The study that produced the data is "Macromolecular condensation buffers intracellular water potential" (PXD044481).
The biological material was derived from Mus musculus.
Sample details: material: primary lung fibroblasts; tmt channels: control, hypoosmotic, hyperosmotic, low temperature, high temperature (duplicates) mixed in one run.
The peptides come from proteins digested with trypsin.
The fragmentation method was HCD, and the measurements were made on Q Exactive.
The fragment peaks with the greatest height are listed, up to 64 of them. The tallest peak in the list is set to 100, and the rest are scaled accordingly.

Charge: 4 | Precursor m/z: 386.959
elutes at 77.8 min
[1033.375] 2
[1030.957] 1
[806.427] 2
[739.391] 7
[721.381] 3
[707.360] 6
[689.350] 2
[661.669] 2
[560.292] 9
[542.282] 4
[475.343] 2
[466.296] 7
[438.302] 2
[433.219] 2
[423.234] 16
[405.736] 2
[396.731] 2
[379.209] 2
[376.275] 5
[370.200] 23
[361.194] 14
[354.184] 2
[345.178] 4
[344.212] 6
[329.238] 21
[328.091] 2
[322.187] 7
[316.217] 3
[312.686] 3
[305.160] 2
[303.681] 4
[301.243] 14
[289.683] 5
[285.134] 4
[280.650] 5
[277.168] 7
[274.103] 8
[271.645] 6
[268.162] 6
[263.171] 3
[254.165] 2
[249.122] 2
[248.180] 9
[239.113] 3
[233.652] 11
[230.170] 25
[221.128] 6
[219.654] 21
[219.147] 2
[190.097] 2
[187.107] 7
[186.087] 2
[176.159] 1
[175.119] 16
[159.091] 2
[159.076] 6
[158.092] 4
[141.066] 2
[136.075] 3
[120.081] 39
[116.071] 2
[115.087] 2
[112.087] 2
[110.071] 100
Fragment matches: imm H at 110.071, imm F at 120.081, whole tag at 230.170, b_5(2+) at 370.200, b_1 at 329.238, y_3 at 423.234, y_1 at 175.119, b_5-18(2+) at 361.194, a_1 at 301.243, b_2(2+) at 233.652, y_4 at 560.292, SAD internal at 274.103, b_3(2+) at 277.168, b_2 at 466.296, y_2 at 322.187, b_5 at 739.391, y_4-18(2+) at 271.645, y_5 at 707.360, TF-28 internal at 221.128, b_3-18(2+) at 268.162, SA internal at 159.076, y_4(2+) at 280.650, y_4-18 at 542.282, y_1-17 at 158.092, FH internal at 285.134, b_4-18(2+) at 303.681, y_5-18(2+) at 345.178, HT internal at 239.113, b_5-18 at 721.381, b_4(2+) at 312.686, y_5-18 at 689.350, y_2-17 at 305.160, y_5(2+) at 354.184, TF internal at 249.122, SA-18 internal at 141.066, a_2 at 438.302, y_6 at 806.427, imm R-17 at 112.087
Putative IDs:
- (tmt)-VHSADVFHTFR - 0.99
Molecular formula: C68[13C]4H106N19[15N]O18 | Intensity explained: 81% | Bonds covered: 10 of 10 | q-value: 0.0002 | Taxon: Mus musculus | Residues whose order the peaks leave open: none